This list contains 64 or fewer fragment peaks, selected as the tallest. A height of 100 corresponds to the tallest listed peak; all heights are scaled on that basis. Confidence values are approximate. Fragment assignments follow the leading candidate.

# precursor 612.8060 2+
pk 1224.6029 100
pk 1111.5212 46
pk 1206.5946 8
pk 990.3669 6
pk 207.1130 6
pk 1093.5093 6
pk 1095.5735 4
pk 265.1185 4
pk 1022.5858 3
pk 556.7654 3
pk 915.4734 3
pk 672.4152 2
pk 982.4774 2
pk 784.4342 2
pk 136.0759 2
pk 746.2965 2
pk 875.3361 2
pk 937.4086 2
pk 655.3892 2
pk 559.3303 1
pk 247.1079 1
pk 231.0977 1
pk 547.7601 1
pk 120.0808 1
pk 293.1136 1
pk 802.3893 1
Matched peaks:
136.0759  immonium Y
265.1185  a2
293.1136  b2
655.3892  y5-NH3
672.4152  y5
784.4342  y6-NH3
915.4734  y7-NH3
937.4086  b7
1093.5093  b8
1224.6029  p
Top hit: EYMEVRERI
Confidence in the match: strong, 90%
Next best: n/a
Mods: none; Monoisotopic mass: 1223.5969 Da; Backbone bonds with an ion: 4 of 8; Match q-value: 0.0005; Source protein: Transmembrane emp24 domain-containing protein 2 (TMED2, Q15363); Protein positions: 149-157; Species: Homo sapiens; Residues the ladder does not order: E1-Y2, M3-E4, V5-E7

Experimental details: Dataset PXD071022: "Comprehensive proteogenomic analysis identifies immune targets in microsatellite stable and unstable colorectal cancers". Organism of origin: Homo sapiens. Recorded for this sample: material: primary tumor tissue (sigmoid colon); clinical group: colon adenocarcinoma; extract: HLA class I peptides (W6/32 immunoprecipitation). The peptides were analyzed without enzymatic digestion. Instrument of acquisition: Orbitrap Ascend.